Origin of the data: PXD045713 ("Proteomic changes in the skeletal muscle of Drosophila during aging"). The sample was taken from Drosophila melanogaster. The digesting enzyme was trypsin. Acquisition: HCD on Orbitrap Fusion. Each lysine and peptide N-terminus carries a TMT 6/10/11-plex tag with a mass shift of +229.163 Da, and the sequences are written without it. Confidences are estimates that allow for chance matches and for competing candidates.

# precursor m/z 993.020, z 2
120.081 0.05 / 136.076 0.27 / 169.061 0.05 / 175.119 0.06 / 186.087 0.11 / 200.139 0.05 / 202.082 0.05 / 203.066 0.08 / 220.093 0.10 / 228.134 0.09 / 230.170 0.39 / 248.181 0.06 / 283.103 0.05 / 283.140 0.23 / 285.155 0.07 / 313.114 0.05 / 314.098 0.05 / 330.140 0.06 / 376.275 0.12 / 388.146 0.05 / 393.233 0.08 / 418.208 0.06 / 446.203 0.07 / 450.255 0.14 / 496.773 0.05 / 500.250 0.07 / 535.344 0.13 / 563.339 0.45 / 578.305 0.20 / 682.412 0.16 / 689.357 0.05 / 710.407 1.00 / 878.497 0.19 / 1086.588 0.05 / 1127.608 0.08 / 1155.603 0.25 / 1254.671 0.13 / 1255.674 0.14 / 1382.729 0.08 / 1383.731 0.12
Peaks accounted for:
| m/z | ion |
|---|---|
| 710.407 | b4 |
| 563.339 | b3 |
| 230.170 | tag ion |
| 136.076 | imm Y |
| 1155.603 | b8 |
| 283.140 | int. PAN |
| 878.497 | b6 |
| 682.412 | a4 |
| 1255.674 | b9 isotope |
| 450.255 | b2 |
| 535.344 | a3 |
| 1254.671 | b9 |
| 1383.731 | b10 isotope |
| 186.087 | int. AN |
| 220.093 | y2 |
| 228.134 | int. VQ |
| 393.233 | b1 |
| 1127.608 | a8 |
| 203.066 | y2-NH3 |
| 1382.729 | b10 |
| 446.203 | int. PANY |
| 285.155 | int. VGQ |
| 330.140 | y3-H2O |
| 388.146 | y4-NH3 |
| 200.139 | int. VQ-CO |
| 120.081 | imm F |
| 202.082 | y2-H2O |
Sequences that fit:
  YGLFPANYVQVVGQNS - 99%
Mods: only the fixed ones
Molecular formula: C89[13C]4H138N21[15N]O26
Calculated mass: 1984.0257 Da
Cleavages seen: 9 of 15
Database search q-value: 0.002
Residues whose order the peaks leave open: P5-A6, N7-Y8, V11-Q14, N15-S16